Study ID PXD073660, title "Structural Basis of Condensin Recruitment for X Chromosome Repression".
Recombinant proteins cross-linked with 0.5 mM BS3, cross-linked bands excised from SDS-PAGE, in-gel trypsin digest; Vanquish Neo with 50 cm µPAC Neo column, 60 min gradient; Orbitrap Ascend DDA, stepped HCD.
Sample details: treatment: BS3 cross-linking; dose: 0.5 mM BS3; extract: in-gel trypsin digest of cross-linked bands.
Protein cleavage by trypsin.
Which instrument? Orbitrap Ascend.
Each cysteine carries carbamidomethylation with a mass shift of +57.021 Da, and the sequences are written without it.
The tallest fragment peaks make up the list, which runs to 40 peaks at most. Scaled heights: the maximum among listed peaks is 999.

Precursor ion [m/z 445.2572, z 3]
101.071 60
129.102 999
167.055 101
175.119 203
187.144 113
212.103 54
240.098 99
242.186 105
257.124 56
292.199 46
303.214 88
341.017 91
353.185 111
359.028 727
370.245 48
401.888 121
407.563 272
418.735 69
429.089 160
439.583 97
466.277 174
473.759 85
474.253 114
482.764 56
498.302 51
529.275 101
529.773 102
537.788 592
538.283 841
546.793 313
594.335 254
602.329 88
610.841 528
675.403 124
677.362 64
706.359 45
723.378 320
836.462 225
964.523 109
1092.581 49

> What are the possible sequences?
#1 IKQQIEQYKR (99%)

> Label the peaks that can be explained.
m/z 101.071: imm(Q)
m/z 175.119: y1
m/z 242.186: b2
m/z 257.124: QQ internal
m/z 303.214: y2
m/z 353.185: y5-H2O^2
m/z 370.245: b3
m/z 407.563: y9^3
m/z 418.735: y6^2
m/z 439.583: precursor-NH3^3
m/z 466.277: y3
m/z 473.759: y7-H2O^2
m/z 474.253: y7-NH3^2
m/z 482.764: y7^2
m/z 498.302: b4
m/z 537.788: y8-H2O^2
m/z 538.283: y8-NH3^2
m/z 546.793: y8^2
m/z 594.335: y4
m/z 602.329: y9-NH3^2
m/z 610.841: y9^2
m/z 723.378: y5
m/z 836.462: y6
m/z 964.523: y7
m/z 1092.581: y8